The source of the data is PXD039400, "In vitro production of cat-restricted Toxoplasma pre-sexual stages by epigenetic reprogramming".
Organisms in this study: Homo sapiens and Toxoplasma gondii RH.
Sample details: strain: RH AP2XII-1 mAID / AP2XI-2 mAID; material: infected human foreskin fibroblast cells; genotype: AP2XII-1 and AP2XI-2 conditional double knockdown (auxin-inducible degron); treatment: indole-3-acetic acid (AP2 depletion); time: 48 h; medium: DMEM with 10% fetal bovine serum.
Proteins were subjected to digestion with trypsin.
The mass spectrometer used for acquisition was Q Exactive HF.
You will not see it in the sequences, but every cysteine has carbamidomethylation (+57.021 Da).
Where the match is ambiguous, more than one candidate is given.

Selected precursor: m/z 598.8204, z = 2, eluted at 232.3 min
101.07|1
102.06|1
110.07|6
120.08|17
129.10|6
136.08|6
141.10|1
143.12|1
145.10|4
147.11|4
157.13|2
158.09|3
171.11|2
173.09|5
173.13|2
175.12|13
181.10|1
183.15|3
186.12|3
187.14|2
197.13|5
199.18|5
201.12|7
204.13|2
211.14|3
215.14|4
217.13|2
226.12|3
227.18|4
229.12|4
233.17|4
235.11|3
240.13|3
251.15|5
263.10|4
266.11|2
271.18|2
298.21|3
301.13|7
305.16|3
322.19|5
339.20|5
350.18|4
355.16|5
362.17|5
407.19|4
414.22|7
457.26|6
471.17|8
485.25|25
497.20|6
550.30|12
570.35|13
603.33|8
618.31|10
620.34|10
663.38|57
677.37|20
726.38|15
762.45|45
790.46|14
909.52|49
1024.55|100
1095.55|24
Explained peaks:
y1 175.12
y4 550.30
y5 663.38
y6 762.45
y7 909.52
y8 1024.55
b2 173.09
y1-NH3 158.09
y2-NH3 271.18
a2 145.10
int. DL-CO 201.12
int. DL 229.12
int. DF-CO 235.11
int. DF 263.10
int. DFV 362.17
imm. F 120.08
Suggested sequence: TADFVLFDLR
Assignment confidence: confident, 99%
Mods: none; Elemental formula: C56H85N13O16; Calculated mass: 1195.6237 Da; Bond coverage: 6 of 9; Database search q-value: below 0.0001; Protein: WD domain, G-beta repeat-containing protein (BN1205_094490, B6KAA9); Neutral mass: 1195.626 Da; Order taken from the database: T1-A2, F7-L9